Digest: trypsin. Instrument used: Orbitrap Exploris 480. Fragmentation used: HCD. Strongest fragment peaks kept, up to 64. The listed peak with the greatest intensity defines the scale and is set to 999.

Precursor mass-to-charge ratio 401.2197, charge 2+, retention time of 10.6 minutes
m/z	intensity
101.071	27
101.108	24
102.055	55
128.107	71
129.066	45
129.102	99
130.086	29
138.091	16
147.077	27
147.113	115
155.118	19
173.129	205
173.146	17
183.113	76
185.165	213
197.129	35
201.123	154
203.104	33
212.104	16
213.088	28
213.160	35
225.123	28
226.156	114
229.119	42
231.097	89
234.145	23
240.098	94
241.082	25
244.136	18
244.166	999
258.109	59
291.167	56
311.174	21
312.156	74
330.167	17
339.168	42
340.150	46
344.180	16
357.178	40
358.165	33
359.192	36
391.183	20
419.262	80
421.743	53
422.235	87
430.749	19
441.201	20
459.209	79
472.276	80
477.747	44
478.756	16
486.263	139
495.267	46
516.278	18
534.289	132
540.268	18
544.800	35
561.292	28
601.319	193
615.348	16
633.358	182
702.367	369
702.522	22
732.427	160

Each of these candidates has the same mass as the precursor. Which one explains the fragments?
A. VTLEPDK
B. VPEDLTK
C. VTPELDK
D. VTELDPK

D
The number of matched b and y ions is 5 for A, 4 for B, 4 for C and 8 for D.

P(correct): 90%
Fragment matches: K immonium at 101.108 | E immonium at 102.055 | y(1)-18 at 129.102 | y(1)-17 at 130.086 | y(1) at 147.113 | a(2) at 173.129 | b(2)-18 at 183.113 | b(2) at 201.123 | internal TE-28 at 203.104 | internal DP at 213.088 | y(2)-18 at 226.156 | internal LD at 229.119 | internal TE at 231.097 | y(2) at 244.166 | b(3)-18 at 312.156 | b(3) at 330.167 | internal TEL at 344.180 | y(3) at 359.192 | internal TELD at 459.209 | y(4) at 472.276 | b(5)-18 at 540.268 | y(5) at 601.319 | y(6) at 702.367
Probable co-eluting peptide: LVEQVVDKGSK, 3+, precursor 401.23. Ions: b(2) at 213.160 | y(2) at 234.145 | y(3) at 291.167 | y(4) at 419.262 | y(5) at 534.289 | y(6) at 633.358 | y(7) at 732.427